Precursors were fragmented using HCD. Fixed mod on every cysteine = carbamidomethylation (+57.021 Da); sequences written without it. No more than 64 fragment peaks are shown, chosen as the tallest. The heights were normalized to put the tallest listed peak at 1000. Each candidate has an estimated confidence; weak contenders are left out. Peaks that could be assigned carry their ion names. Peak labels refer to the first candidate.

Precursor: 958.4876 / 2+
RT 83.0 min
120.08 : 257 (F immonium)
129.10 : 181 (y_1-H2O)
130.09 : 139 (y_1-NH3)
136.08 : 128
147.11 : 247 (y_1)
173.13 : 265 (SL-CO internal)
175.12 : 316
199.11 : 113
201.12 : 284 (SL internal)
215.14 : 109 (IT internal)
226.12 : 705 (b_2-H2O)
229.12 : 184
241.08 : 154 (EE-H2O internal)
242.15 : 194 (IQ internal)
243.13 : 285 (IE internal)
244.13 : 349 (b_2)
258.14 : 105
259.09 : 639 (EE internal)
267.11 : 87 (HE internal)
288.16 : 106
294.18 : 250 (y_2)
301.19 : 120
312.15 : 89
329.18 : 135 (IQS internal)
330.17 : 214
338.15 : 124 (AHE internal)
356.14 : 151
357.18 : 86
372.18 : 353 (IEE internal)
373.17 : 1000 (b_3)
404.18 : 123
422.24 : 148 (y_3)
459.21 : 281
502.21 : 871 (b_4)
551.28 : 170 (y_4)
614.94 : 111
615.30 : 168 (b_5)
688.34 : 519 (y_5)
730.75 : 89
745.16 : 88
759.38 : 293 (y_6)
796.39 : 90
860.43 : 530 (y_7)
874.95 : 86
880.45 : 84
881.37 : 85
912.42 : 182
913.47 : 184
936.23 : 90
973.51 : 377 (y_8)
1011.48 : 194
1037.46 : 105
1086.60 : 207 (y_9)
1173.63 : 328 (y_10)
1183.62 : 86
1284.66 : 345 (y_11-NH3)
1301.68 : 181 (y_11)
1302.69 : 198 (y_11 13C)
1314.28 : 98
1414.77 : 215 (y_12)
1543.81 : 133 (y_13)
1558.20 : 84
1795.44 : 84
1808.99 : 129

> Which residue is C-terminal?
Residue: lysine (K).

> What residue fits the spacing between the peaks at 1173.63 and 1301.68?
Between the peaks lies a gap of 128.05, matching glutamine (Q), for which the residue mass is 128.06.

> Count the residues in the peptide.
Its length is 16 residues.

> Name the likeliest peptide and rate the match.
[Carbamyl]-SIEEIQSLITAHEQFK (0.99)

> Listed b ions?
b2, b3, b4 and b5.